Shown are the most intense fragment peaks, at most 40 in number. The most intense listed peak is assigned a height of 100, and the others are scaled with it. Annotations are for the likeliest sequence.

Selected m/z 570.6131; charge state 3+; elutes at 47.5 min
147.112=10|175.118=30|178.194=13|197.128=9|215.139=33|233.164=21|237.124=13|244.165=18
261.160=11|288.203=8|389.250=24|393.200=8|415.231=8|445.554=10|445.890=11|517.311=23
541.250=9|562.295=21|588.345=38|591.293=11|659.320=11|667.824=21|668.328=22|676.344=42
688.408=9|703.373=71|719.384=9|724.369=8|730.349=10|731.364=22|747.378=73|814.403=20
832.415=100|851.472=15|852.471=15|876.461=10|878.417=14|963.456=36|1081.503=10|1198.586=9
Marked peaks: y7 (832.415), b8 (747.378), y6 (703.373), b7 (676.344), y5 (588.345), y8 (963.456), TL internal (215.139), y1 (175.118), y3 (389.250), y4 (517.311), b6 (562.295), y7-18 (814.403), b9 (878.417), b7-17 (659.320), b8-17 (730.349), TL-18 internal (197.128), a8 (719.384), b5 (415.231), y2 (288.203)
Best candidate: KAASGFNAMEDAQTLR
Conf.: high
Chemical formula: C71H116N22O25S | Calculated monoisotopic mass: 1708.8203 Da | Share of listed intensity explained: 68% | From protein: Annexin A4 (ANXA4, P09525) | Precursor neutral mass: 1708.817 Da | Residues the ladder does not order: K1-G5

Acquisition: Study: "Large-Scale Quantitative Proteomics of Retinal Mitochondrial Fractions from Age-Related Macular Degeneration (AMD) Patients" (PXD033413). The biological material was derived from Homo sapiens. The sample: material: retinal pigment epithelium, organelle-enriched fraction; clinical group: no AMD (Minnesota Grading System stage 1). Cleaved with trypsin. The experiment used Orbitrap Fusion Lumos as its mass spectrometer.